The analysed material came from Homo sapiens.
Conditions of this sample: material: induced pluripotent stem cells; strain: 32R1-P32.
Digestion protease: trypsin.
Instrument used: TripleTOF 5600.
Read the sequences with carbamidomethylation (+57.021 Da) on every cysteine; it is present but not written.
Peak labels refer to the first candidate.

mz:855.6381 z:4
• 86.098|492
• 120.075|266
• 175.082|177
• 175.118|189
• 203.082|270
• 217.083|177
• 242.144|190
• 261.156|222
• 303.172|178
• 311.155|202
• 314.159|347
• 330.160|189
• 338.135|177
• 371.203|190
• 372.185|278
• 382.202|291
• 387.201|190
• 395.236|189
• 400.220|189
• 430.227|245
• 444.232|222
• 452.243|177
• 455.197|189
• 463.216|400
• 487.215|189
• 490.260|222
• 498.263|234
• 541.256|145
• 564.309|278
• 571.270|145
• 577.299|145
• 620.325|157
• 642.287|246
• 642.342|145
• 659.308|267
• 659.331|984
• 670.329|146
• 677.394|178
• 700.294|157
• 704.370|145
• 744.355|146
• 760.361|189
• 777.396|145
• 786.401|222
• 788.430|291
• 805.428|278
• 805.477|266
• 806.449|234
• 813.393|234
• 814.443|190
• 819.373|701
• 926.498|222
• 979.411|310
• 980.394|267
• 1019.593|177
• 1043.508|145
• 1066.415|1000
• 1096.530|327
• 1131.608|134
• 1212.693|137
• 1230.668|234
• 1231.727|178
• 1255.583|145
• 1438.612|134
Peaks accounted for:
* 86.098 = immonium L/I
* 175.118 = y1
* 203.082 = b2
* 303.172 = y2
* 387.201 = b4
* 444.232 = b5
* 463.216 = y3
* 490.260 = QFIT internal
* 642.287 = y5-NH3
* 659.331 = y5
* 786.401 = b9
* 819.373 = y6
* 1066.415 = y8
Hits:
* AMLAGATAVYSQFITQLTDENQSCCPVCQR (fairly confident)
Elemental formula: C142H227N41O49S4
Calculated mass: 3418.5414 Da
Backbone bonds with an ion: 10 of 29
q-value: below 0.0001
Stretches of unproven order: A1-M2, L3-A4, A6-V9, Y10-Q22, S23-C24, P26-V27